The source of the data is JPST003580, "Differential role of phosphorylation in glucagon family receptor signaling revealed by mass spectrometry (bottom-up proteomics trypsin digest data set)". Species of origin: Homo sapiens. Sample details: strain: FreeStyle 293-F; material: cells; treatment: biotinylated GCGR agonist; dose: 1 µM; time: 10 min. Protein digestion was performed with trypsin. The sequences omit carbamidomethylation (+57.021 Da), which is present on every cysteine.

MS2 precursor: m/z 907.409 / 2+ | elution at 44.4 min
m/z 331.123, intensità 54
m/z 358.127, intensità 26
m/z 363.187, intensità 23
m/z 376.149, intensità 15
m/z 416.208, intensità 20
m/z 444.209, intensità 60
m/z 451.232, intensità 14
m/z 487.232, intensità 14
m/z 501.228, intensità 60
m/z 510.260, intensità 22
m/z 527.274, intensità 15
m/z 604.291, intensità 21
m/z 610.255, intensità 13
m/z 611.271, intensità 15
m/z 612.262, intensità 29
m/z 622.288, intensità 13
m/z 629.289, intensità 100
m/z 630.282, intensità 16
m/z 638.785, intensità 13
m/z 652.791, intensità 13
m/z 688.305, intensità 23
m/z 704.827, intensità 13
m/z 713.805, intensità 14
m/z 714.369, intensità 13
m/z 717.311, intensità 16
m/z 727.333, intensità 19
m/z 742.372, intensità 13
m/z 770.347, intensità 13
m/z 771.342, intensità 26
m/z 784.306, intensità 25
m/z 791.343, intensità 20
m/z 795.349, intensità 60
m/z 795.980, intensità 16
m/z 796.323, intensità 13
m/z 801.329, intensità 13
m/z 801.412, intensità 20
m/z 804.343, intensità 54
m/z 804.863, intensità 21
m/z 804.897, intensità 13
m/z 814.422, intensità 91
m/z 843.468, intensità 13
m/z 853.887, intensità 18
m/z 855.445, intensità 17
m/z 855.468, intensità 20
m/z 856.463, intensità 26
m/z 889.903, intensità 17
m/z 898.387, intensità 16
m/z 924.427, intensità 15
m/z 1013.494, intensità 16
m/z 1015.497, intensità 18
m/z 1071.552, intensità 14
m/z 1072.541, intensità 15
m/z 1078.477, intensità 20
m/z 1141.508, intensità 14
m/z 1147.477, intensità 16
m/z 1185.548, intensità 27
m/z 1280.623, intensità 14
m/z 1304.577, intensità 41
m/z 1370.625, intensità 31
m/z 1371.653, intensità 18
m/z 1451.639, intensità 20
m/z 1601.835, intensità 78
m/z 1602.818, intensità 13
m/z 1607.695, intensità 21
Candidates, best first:
1. SENLGQGDKPDYFSSVA: 99%
Chemical formula: C78H116N20O30
Theoretical neutral mass: 1812.8166 Da
Observed mass: 1812.803 Da
Termini: one end was not made by the enzyme
Order taken from the database: S1-N3, G7-D8, K9-D11, S14-A17
Fragment assignments: 331.123 is b3; 363.187 is y4; 376.149 is internal PDY; 444.209 is b4; 501.228 is b5; 510.260 is y5; 610.255 is internal PDYFS; 611.271 is b6-H2O; 612.262 is b6-NH3; 629.289 is b6; 652.791 is b12²⁺; 717.311 is b13-H2O²⁺; 770.347 is y7-H2O; 784.306 is b8-NH3; 801.329 is b8; 804.343 is b15-H2O²⁺; 853.887 is b16-H2O²⁺; 1013.494 is y9; 1141.508 is b11; 1185.548 is y11; 1304.577 is b12; 1370.625 is y13; 1451.639 is b13; 1607.695 is b15-H2O